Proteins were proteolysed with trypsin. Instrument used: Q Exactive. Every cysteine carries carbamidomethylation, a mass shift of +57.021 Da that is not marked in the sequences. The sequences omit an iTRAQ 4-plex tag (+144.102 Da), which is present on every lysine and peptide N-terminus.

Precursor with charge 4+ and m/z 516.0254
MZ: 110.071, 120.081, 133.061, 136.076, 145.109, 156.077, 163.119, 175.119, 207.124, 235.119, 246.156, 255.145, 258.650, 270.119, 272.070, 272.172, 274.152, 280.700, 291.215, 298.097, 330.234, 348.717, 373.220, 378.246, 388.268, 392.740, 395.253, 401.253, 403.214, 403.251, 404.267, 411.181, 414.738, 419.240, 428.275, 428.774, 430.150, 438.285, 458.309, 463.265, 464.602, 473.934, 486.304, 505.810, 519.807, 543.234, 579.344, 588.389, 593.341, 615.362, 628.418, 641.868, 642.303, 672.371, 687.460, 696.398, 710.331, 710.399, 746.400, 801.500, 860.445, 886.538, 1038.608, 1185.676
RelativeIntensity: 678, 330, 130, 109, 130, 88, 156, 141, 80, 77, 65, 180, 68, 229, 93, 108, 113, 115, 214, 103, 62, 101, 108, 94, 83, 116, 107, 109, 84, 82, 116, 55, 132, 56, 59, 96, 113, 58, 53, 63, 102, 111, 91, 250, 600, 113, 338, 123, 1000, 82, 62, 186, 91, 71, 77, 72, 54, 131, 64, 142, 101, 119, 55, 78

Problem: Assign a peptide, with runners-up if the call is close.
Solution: EVLADRPLFPHVLCHN (high, 99%)

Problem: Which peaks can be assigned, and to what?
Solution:
133.061  y1
270.119  y2
430.150  y3
543.234  y4
642.303  y5
274.152  b1
373.220  b2
486.304  b3
672.371  b5
414.738  b6++
463.265  b7++
1038.608  b8
519.807  b8++
1185.676  b9
593.341  b9++
641.868  b10++
710.399  b11++
473.934  b11+++
246.156  a1
458.309  a3
207.124  internal PH-CO
235.119  internal PH
298.097  internal CH
411.181  internal LCH
110.071  imm(H)
120.081  imm(F)
145.109  cleaved tag

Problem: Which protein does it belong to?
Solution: Heterogeneous nuclear ribonucleoprotein U (Hnrnpu, Q8VEK3), residues 413 to 428.

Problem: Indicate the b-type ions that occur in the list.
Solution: b1, b2, b3, b5, b6, b7, b8, b9, b10 and b11.